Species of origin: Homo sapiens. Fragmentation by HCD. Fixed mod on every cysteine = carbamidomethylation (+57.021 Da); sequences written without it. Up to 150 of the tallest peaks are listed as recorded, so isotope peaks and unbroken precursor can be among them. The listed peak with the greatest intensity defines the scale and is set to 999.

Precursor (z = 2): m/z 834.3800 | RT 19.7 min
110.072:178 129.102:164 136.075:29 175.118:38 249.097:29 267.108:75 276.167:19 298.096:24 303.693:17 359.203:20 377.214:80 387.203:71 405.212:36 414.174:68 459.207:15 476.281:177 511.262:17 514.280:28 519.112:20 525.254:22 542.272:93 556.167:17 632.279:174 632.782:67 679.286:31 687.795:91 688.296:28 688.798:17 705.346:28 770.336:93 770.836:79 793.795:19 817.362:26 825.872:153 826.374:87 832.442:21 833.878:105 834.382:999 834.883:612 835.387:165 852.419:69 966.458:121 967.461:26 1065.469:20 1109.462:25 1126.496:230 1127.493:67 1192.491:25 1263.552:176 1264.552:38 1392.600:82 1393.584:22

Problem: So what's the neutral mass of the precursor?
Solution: The expression (m/z − 1.00728) × 2 evaluates to 1666.745 Da.

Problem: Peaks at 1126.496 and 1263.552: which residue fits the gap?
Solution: A difference of 137.056 is observed; it matches histidine (H), residue mass 137.059.

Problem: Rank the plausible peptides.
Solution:
1) KFEHCNFNDVTTR (confidence 0.99)

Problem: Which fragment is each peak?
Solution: 834.382 [prec++], 834.883 [prec++ M+1], 1126.496 [y9], 110.072 [immonium H], 476.281 [y4], 1263.552 [y10], 632.279 [y10++], 835.387 [prec++ M+2], 825.872 [prec-NH3++], 966.458 [y8], 542.272 [b4], 770.336 [y12++], 687.795 [b11-H2O++], 826.374 [prec-NH3++ M+1], 1392.600 [b11], 377.214 [y3], 770.836 [y12++ M+1], 267.108 [int EH], 387.203 [b3-H2O], 852.419 [y7], 414.174 [int FEH], 1127.493 [y9 M+1], 632.782 [y10++ M+1], 1264.552 [y10 M+1], 175.118 [y1], 405.212 [b3], 249.097 [int EH-H2O], 688.296 [b11-H2O++ M+1], 705.346 [y6], 514.280 [a4], 967.461 [y8 M+1], 1192.491 [b9], 1109.462 [y9-NH3], 298.096 [int HC], 359.203 [y3-H2O], 276.167 [b2], 688.798 [b11-H2O++ M+2]